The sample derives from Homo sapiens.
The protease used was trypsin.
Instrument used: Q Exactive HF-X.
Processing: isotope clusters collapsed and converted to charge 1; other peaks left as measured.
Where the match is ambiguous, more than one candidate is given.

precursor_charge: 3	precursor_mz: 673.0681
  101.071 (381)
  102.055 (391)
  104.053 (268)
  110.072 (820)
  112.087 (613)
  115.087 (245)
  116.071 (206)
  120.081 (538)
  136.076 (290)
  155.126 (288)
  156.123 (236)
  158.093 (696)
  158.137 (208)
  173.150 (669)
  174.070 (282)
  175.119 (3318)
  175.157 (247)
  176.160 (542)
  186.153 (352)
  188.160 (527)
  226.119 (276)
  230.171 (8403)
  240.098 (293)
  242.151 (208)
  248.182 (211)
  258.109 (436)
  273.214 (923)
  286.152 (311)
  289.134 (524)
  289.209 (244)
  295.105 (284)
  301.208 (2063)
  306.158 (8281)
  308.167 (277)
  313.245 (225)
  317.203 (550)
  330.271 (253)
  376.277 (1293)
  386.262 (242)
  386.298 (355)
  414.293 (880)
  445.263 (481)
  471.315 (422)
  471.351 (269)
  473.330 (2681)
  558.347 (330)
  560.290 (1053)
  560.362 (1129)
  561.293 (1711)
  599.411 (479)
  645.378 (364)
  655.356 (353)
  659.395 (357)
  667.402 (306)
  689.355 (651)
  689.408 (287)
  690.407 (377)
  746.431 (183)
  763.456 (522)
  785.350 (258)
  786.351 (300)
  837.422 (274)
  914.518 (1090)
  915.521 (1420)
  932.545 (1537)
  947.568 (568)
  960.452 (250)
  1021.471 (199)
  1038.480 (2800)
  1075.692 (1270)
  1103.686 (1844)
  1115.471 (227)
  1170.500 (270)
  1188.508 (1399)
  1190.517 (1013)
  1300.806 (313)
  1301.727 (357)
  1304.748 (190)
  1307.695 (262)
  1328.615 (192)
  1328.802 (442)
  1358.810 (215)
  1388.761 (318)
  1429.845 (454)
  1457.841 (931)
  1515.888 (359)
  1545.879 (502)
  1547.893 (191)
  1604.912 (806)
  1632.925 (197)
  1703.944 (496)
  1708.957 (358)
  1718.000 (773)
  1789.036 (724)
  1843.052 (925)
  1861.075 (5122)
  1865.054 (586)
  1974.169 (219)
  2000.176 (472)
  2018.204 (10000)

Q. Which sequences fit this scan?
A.
1. (+229.16)-AIGSTSK(+229.16)PQESPK(+229.16) [99%]

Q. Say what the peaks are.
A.
whole tag 230.171
y2 473.330
b1 301.208
b7 1103.686
y1 376.277
a7 1075.692
y3 560.362
y6 914.518
b10 1457.841
a1 273.214
b2 414.293
a10 1429.845
b9 1328.802
b3 471.315
Imm-E 102.055
Imm-Q 101.071
b5 659.395
a2 386.298
b4 558.347
a9 1300.806
precursor-17^3 667.402
y4 689.408
y8 1358.810
b6 746.431

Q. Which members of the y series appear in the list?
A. y1, y2, y3, y4, y6 and y8.

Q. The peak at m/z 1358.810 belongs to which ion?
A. The ion at m/z 1358.810 is y8, corresponding to the last 8 residues (SKPQESPK), charge 1+.